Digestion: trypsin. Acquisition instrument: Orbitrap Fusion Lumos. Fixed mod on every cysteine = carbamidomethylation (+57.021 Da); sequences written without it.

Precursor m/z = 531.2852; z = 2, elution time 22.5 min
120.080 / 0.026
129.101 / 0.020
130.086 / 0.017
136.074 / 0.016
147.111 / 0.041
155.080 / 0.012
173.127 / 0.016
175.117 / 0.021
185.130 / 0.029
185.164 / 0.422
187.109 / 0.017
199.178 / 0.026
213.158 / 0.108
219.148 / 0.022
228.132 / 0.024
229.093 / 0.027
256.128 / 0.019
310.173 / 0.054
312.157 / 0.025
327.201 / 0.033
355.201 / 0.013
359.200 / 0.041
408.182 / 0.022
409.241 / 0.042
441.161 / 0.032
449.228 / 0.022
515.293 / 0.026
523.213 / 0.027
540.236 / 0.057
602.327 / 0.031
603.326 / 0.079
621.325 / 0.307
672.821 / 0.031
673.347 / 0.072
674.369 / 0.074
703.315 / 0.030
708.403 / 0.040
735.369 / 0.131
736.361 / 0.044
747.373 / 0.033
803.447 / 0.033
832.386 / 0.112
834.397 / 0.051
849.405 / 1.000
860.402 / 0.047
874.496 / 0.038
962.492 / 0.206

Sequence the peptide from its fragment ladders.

The neutral mass calculated from the precursor m/z 531.2852 and charge 2+ is 1060.556 Da.

The y ions, taken from the C-terminus, build up from water plus a proton (19.018):
y1 147.111: +128.093 = K
y2 310.173: +163.062 = Y
y3 409.241: +99.068 = V
y5 621.325: +212.084 = possibly D + P (order not shown)
y6 735.369: +114.044 = N
y7 849.405: +114.036 = N
y8 962.492: +113.087 = L/I
MH+ minus the last y ion: 99.07 = V

b series | from N-terminus | start H+ (1.007):
b2 213.158: +212.151 = possibly L/I + V (order not shown)
b3 327.201: +114.043 = N

Together the steps give VLNN[212.084]VYK, with each open stretch written as its mass. L is written for L/I.

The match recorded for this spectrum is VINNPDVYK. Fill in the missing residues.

212.084 = PD (calculated 212.080)
Calculated mass 1060.555 Da; observed 1060.556 Da.

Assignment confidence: 0.99
Annotated peaks:
129.101  y1-H2O
130.086  y1-NH3
136.074  imm. Y
147.111  y1
185.164  a2
213.158  b2
228.132  int IN
229.093  int NN
310.173  y2
327.201  b3
409.241  y3
621.325  y5
735.369  y6
832.386  y7-NH3
849.405  y7
962.492  y8